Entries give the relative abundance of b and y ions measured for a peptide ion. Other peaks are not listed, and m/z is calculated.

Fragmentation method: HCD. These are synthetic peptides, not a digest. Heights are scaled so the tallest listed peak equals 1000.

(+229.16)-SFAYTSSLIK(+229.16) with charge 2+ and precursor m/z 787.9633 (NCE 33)
(317.2022,480) = b1
(376.2757,1000) = y1
(464.2707,440) = b2
(489.3598,420) = y2
(535.3077,640) = b3
(602.4438,190) = y3
(689.4759,240) = y4
(698.3711,460) = b4
(776.5079,410) = y5
(799.4188,270) = b5
(877.5556,430) = y6
(886.4508,160) = b6
(973.4828,240) = b7
(1040.6189,290) = y7
(1086.5669,250) = b8
(1111.6560,160) = y8
(1199.6510,200) = b9
(1258.7245,130) = y9

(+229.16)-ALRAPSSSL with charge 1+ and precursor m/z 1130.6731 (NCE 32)
(301.2073,280) = b1
(414.2914,310) = b2
(490.2508,180) = y5
(561.2878,120) = y6
(570.3925,1000) = b3
(641.4296,430) = b4
(717.3890,80) = y7
(825.5144,70) = b6
(830.4730,90) = y8
(912.5464,90) = b7
(999.5784,220) = b8

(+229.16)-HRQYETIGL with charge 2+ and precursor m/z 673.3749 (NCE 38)
(132.1019,120) = y1
(189.1234,200) = y2
(302.2074,30) = y3
(367.2291,120) = b1
(407.7297,110) = b4²⁺
(472.2510,800) = b5²⁺
(522.7748,1000) = b6²⁺
(579.3169,250) = b7²⁺
(607.8276,340) = b8²⁺
(814.4521,40) = b4
(943.4948,130) = b5
(979.5208,50) = y8
(1044.5424,130) = b6

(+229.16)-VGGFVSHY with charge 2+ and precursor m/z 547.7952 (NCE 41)
(182.0812,10) = y1
(319.1401,190) = y2
(329.2386,140) = b1
(386.2601,60) = b2
(406.1721,50) = y3
(443.2816,370) = b3
(457.2583,10) = b7²⁺
(590.3500,1000) = b4
(689.4184,470) = b5
(776.4504,320) = b6

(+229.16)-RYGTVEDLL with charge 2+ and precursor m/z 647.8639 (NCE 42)
(132.1019,50) = y1
(245.1860,40) = y2
(354.2055,70) = b4²⁺
(386.2713,50) = b1
(403.7397,50) = b5²⁺
(468.2610,220) = b6²⁺
(525.7745,1000) = b7²⁺
(582.3165,30) = b8²⁺
(606.3561,10) = b3
(707.4038,50) = b4
(806.4722,30) = b5
(935.5148,50) = b6
(1050.5417,180) = b7

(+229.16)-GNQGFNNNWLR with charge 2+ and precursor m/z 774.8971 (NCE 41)
(175.1190,1000) = y1
(287.1917,320) = b1
(288.2030,180) = y2
(401.2346,430) = b2
(474.2823,120) = y3
(529.2932,380) = b3
(586.3146,660) = b4
(588.3253,140) = y4
(702.3682,130) = y5
(733.3831,370) = b5
(816.4111,100) = y6
(847.4260,350) = b6
(961.4689,280) = b7
(963.4796,60) = y7
(1020.5010,160) = y8
(1075.5118,340) = b8
(1148.5596,40) = y9
(1262.6025,70) = y10

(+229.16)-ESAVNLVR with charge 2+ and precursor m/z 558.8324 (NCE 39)
(175.1190,1000) = y1
(274.1874,70) = y2
(359.2128,220) = b1
(387.2714,50) = y3
(446.2448,90) = b2
(501.3144,40) = y4
(517.2819,400) = b3
(600.3828,40) = y5
(616.3503,340) = b4
(671.4199,40) = y6
(730.3933,730) = b5
(758.4519,240) = y7
(843.4774,290) = b6
(942.5458,90) = b7